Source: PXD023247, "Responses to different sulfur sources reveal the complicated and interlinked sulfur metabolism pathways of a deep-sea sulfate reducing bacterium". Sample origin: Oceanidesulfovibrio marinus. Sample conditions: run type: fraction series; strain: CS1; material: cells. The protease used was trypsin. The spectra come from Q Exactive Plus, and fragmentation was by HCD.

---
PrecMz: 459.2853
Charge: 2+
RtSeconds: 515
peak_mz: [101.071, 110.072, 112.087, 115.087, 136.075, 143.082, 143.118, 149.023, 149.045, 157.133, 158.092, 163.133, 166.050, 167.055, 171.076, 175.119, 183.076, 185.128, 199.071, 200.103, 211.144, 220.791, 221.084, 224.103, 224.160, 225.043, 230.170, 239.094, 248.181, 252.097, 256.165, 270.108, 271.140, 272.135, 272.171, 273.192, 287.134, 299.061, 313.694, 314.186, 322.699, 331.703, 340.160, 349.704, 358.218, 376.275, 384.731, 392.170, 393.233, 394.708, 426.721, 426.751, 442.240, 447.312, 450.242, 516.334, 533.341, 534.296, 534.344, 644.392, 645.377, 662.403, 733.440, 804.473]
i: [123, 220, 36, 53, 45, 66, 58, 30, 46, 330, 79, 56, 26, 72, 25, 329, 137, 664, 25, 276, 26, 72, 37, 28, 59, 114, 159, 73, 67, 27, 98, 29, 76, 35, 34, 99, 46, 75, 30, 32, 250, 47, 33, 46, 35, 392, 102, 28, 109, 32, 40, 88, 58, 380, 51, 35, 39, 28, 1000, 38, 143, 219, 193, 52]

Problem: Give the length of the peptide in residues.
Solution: It contains 7 residues.

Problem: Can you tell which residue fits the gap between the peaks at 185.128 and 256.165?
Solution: Gap of 71.037 observed, consistent with residue mass 71.037 for alanine (A).

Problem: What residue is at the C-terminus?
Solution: Lysine, i.e. K.

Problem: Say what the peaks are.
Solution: 376.275 = y1, 447.312 = y2, 534.344 = y3, 662.403 = y4, 331.703 = y4^2+, 733.440 = y5, 804.473 = y6, 185.128 = b2, 256.165 = b3, 516.334 = y3-18, 644.392 = y4-18, 645.377 = y4-17, 322.699 = y4-18^2+, 358.218 = y5-18^2+, 157.133 = a2, 115.087 = AA-28 internal, 143.082 = AA internal, 200.103 = AQ internal, 271.140 = AAQ internal, 287.134 = AQS internal, 101.071 = Q immonium, 230.170 = cleaved tag

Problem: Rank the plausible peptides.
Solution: IAAQSAK(+229.16)
Chance of being right: 99%

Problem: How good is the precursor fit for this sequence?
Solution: Theoretical m/z 459.2845; mass error +1.7 ppm.

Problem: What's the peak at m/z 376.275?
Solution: You are looking at y1 at m/z 376.275, which corresponds to the last residue (K), charge 1+.

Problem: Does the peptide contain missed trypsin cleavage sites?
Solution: There are none.